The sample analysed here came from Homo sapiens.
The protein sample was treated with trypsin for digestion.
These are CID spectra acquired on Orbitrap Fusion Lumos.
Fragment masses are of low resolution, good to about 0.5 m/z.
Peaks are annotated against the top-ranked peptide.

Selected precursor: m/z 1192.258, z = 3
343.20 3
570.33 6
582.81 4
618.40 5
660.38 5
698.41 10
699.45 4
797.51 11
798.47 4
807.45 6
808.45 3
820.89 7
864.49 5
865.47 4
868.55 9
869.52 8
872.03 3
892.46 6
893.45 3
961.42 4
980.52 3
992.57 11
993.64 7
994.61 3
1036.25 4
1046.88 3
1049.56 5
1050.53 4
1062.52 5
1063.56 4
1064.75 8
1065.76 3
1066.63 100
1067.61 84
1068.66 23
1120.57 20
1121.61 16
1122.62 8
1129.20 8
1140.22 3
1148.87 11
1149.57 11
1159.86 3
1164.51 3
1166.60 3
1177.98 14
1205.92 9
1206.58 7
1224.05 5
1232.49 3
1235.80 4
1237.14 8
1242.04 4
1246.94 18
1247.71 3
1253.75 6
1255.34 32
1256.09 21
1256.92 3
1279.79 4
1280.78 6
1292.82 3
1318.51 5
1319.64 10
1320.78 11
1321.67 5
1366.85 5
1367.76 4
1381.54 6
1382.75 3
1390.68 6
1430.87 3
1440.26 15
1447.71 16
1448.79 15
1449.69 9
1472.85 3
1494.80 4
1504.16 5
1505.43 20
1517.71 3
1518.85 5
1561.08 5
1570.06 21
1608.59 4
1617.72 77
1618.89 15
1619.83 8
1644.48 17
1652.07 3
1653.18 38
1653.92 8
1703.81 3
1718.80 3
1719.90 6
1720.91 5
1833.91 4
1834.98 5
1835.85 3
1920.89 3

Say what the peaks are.
* 570.33 = y5
* 660.38 = b4
* 698.41 = y6
* 699.45 = y6 iso1
* 797.51 = y7
* 798.47 = y7 iso1
* 807.45 = b5
* 808.45 = b5 iso1
* 864.49 = b6
* 868.55 = y8
* 992.57 = b8
* 993.64 = b8 iso1
* 1036.25 = y20(2+)
* 1064.75 = y21(2+)
* 1066.63 = y10
* 1067.61 = y10 iso1
* 1120.57 = b10
* 1121.61 = b10 iso1
* 1148.87 = b21(2+)
* 1205.92 = b23(2+)
* 1255.34 = b24(2+)
* 1279.79 = y13
* 1319.64 = b12
* 1366.85 = y14
* 1367.76 = y14 iso1
* 1447.71 = b13
* 1448.79 = b13 iso1
* 1494.80 = y15
* 1617.72 = b15
* 1618.89 = b15 iso1
* 1718.80 = b16
* 1833.91 = b17
* 1834.98 = b17 iso1
* 1920.89 = b18

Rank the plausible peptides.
{"(tmt)-LAMDFGGAGAAQQGLTDSC(cam)QSGGVPTAVQNLAPR": 0.99}

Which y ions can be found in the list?
y5, y6, y7, y8, y10, y13, y14, y15, y20 and y21.

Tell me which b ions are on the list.
b4, b5, b6, b8, b10, b12, b13, b15, b16, b17, b18, b21, b23 and b24.

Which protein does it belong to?
Polyadenylate-binding protein 4 (PABPC4, Q13310), residues 476 to 509.